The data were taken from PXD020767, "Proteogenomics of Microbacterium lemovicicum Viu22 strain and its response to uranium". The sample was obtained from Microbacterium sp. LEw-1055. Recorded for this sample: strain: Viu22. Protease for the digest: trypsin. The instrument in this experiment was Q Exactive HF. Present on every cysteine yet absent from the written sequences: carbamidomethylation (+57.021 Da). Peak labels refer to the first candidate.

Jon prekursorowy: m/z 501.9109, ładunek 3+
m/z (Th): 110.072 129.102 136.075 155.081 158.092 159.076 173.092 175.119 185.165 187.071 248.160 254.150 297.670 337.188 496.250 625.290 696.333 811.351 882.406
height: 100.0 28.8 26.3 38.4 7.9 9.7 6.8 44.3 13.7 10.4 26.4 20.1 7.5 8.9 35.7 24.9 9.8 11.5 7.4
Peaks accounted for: 175.119 [y1 +R]; 496.250 [y4 +SYA]; 625.290 [y5 +E]; 696.333 [y6 +A]; 811.351 [y7 +D]; 882.406 [y8 +A]; 158.092 [y1-NH3]; 159.076 [internal-AD-CO]; 187.071 [internal-AD]; 110.072 [imm H]; 136.075 [imm Y]
First choice: HKNELADAESYAR
Conf.: 98%
Molecular formula: C63H98N20O23
Error: -0.3 ppm
Matched intensity: 66%
Precursor neutral mass: 1502.711 Da
Order not fixed by the main ion series: H1-L5, S10-A12